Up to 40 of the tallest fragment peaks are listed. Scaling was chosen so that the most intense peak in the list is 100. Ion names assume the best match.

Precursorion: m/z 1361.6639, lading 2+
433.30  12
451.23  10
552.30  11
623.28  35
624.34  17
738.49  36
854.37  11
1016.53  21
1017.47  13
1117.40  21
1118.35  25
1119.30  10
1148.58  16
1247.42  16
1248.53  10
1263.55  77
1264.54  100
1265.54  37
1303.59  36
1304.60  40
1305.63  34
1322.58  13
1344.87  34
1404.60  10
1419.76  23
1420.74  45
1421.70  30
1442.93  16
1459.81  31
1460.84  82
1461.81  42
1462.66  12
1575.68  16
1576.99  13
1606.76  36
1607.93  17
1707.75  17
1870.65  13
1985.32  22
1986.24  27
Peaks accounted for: y1 +K(tmtpro) = 451.23, y2 +T = 552.30, y3 +A = 623.28, y4 +D = 738.49, y6 +YD = 1016.53, y7 +T = 1117.40, y8 +W = 1303.59, y10 +GV = 1459.81, b1 +(tmtpro)-Q = 433.30, b8 = 1148.58, b9 +D = 1263.55, b11 +GV = 1419.76, y3 iso1 = 624.34, y6 iso1 = 1017.47
Potential peptides:
- (tmtpro)-QYAND(-h2o)NGVDGVWTYDDATK(tmtpro)	leaning
- (tmtpro)-QYANDNGVD(-h2o)GVWTYDDATK(tmtpro)	doubtful
The peaks do not settle the modification site.
Precursor neutral mass: 2721.313 Da

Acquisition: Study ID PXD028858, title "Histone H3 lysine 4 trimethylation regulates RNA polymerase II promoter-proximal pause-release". Sample source (organism): Mus musculus. Conditions of this sample: strain: E14 embryonic stem cells, DPY30-mAID; material: cells; extract: immunoprecipitate; mixed conditions: vehicle (DMSO) 0 h and auxin 8 h; anti-RNA polymerase II and IgG control pull-downs. Peptides were produced with trypsin as the protease. Fragmentation by CID; spectra measured on Orbitrap Fusion Lumos. Fragment masses are of low resolution, good to about 0.5 m/z.